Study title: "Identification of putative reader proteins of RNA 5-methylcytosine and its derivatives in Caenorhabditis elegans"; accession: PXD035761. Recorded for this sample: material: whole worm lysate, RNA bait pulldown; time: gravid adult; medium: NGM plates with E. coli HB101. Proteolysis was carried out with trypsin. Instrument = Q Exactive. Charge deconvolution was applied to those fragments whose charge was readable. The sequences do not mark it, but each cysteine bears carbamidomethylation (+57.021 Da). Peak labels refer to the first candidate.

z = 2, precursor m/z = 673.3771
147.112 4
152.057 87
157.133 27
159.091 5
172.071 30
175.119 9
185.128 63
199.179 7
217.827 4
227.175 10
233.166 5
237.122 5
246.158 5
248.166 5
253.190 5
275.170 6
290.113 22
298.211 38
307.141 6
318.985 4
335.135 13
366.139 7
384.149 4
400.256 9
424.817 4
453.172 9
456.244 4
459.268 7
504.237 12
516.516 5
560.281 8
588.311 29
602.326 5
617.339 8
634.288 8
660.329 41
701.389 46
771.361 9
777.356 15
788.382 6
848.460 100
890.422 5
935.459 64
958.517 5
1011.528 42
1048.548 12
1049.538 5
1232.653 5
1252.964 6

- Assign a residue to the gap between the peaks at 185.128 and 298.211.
  The two peaks differ by 113.083; this matches leucine or isoleucine (L/I), residue mass 113.084.

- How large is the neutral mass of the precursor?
  1344.740 Da, which is the difference m/z − 1.00728 multiplied by 2.

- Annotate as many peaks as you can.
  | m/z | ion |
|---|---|
| 147.112 | y1 +K |
| 275.170 | y2 +Q |
| 504.237 | y4 +ND |
| 660.329 | y6 +GV |
| 788.382 | y7 +Q |
| 935.459 | y8 +F |
| 1048.548 | y9 +L |
| 1232.653 | y11 +AI |
| 185.128 | b2 +IA |
| 298.211 | b3 +I |
| 771.361 | y7-NH3 |
| 157.133 | a2 |

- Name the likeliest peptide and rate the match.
  * IAILFQGVNDQK - 99%

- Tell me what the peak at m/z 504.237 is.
  m/z 504.237 is labelled y4, which refers to the last 4 residues (NDQK), charge 1+.

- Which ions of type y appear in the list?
  y1, y2, y4, y6, y7, y8, y9 and y11.